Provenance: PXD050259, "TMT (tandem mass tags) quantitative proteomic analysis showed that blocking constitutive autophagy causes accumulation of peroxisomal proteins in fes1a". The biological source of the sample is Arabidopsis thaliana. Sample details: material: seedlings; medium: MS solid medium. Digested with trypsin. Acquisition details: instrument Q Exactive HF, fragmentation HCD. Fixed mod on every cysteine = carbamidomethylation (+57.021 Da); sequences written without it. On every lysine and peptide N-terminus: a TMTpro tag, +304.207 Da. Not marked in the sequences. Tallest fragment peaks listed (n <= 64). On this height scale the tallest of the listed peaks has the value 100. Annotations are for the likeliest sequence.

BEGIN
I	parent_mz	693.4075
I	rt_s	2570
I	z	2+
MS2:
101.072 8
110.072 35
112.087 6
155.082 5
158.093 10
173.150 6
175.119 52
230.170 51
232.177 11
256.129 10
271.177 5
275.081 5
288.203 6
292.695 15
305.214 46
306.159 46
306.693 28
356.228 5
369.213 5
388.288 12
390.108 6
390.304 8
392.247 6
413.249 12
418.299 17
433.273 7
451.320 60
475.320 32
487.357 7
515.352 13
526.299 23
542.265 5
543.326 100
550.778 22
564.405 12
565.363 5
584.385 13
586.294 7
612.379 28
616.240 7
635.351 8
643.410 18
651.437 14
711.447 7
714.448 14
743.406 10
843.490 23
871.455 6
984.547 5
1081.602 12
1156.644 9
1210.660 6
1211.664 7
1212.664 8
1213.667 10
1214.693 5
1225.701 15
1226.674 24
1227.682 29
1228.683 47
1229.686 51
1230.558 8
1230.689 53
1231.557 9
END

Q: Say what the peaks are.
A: 101.072 Q immonium, 112.087 R-NH3 immonium, 158.093 y1-NH3+, 175.119 y1+, 256.129 PGT internal, 271.177 y2-NH3+, 288.203 y2+, 305.214 whole tag, 369.213 PGTI internal, 487.357 a2+, 515.352 b2+, 526.299 y5-NH3+, 543.326 y5+, 643.410 b3+, 714.448 b4+, 743.406 y7+, 843.490 b5+, 984.547 y9+

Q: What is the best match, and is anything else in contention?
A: PLQAEPGTIR
Assignment confidence: very strong, 99%

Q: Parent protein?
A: Nucleoside diphosphate kinase II, chloroplastic (NDPK2, O64903), residues 175 to 184; number of other genes with the same peptide: 1.